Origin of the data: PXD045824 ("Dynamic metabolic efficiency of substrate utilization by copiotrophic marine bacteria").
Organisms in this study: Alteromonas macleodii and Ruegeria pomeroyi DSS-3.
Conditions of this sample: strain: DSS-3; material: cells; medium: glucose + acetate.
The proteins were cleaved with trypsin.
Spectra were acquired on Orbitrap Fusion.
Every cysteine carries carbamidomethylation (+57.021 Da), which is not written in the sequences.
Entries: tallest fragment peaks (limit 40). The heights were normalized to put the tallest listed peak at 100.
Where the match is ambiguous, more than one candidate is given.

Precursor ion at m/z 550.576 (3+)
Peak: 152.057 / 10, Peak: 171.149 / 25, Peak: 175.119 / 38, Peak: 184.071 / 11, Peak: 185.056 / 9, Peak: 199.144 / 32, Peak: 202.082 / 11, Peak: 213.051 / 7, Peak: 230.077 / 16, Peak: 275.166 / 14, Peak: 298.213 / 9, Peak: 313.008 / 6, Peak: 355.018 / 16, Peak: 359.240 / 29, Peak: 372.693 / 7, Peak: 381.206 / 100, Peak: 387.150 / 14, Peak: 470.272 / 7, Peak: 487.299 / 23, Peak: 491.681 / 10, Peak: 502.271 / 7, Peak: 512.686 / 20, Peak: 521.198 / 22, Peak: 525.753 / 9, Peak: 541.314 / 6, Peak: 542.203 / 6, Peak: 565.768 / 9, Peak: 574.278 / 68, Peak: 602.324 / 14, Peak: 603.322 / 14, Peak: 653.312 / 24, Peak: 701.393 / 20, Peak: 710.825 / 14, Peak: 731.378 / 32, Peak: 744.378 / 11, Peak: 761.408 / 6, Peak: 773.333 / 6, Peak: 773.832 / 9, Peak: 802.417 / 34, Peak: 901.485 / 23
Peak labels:
175.119,y1
275.166,y4^2+
761.408,y6
381.206,y6^2+
525.753,y9^2+
574.278,y10^2+
653.312,y12^2+
710.825,y13^2+
230.077,b2
744.378,y6-17
372.693,y6-17^2+
565.768,y10-17^2+
213.051,b2-17
202.082,a2
387.150,internal-PSSD
Sequence: NDDGTPSSDPDRFAR, probability 99%
Molecular formula: C66H100N22O28
Bond coverage: 7 of 14
Protein: 3-keto-5-aminohexanoate cleavage protein (SPOA0042, Q5LLI5)
Location: 56-70
Observed mass: 1648.706 Da
Probable co-eluting peptide: VVVAGATGNVGR [z=2] - b2 199.144, b3 298.213, y5 502.271, y6 603.322, y8 731.378, y9 802.417, y10 901.485